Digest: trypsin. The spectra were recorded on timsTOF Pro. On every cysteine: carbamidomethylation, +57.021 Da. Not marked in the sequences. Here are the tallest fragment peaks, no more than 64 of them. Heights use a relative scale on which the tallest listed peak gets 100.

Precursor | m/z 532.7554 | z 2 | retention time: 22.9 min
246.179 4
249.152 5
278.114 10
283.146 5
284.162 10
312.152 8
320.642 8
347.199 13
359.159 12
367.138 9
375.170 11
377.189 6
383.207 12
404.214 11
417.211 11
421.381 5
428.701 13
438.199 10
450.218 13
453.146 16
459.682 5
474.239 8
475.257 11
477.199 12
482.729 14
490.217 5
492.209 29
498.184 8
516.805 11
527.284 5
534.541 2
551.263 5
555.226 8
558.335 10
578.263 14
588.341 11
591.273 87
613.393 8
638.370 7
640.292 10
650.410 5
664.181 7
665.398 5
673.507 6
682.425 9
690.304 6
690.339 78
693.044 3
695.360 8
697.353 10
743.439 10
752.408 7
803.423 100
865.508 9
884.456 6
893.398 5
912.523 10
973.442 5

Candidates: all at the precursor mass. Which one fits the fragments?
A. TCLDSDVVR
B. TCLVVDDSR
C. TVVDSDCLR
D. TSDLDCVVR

TCLVVDDSR, labeled B. Matched ions (b and y): 3 for A, 6 for B, 0 for C and 0 for D.

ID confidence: firm
Peak labels:
b3	375.170
b4	474.239
y4	492.209
y5	591.273
y6	690.339
y7	803.423